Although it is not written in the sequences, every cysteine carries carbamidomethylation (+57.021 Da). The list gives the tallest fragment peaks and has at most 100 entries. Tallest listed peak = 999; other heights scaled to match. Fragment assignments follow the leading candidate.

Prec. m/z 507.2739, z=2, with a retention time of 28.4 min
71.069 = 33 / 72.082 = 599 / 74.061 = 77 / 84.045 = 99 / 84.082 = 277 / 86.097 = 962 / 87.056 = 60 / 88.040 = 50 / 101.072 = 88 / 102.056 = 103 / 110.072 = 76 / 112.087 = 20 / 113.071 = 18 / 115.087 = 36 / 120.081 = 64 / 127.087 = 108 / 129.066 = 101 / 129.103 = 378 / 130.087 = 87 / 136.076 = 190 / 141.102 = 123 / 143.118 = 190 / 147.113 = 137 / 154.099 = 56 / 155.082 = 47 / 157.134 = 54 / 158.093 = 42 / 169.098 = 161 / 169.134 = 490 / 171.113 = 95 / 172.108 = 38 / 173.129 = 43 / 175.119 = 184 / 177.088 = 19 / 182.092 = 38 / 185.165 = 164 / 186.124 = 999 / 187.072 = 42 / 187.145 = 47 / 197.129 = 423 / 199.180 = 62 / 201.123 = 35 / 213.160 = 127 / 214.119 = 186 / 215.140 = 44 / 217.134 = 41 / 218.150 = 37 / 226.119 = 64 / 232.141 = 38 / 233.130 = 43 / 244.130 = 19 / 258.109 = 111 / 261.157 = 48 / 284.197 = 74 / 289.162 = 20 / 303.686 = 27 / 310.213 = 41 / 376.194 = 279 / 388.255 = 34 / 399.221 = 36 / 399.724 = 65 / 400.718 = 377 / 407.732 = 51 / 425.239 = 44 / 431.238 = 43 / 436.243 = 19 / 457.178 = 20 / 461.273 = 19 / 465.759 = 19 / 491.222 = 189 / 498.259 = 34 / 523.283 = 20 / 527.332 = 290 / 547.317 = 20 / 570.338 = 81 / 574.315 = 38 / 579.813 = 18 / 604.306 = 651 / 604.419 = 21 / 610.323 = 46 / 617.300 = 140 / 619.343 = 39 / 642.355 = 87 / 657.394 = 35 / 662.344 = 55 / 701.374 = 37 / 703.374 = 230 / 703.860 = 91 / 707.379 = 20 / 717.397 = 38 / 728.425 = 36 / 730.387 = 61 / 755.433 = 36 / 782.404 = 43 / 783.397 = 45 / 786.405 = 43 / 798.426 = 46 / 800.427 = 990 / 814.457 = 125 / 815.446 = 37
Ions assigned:
y1 +R: 175.119
y2 +G: 232.141
y3 +G: 289.162
y4 +S: 376.194
y5 +D: 491.222
y6 +L: 604.306
y7 +V: 703.374
y8 +P: 800.427
y8^2+: 400.718
b2 +NV: 214.119
b8: 782.404
y1-NH3: 158.093
y8-NH3: 783.397
b7-H2O: 707.379
a1: 87.056
a2: 186.124
VP-CO internal: 169.134
VL-CO internal: 185.165
VP internal: 197.129
VL internal: 213.160
PVL internal: 310.213
PVLD internal: 425.239
immonium V: 72.082
immonium L/I: 86.097
immonium D: 88.040
immonium R-NH3: 112.087
Candidate peptides:
#1 NVPVLDSGGR: firm
Elemental formula: C42H72N14O15; Calculated monoisotopic mass: 1012.5302 Da; Precursor error: +3.0 ppm; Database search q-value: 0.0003; Precursor neutral mass: 1012.533 Da

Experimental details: Organism(s): Burkholderia sp. H5.7(2011). The sample: strain: SRS-46; genome: SAMN08567954; material: cells; treatment: untreated (no uranium); dose: 0 µM uranium; time: 1 day; medium: 4 M medium with 0.04% yeast extract. Enzyme used for proteolysis: trypsin. MS/MS acquired on Q Exactive.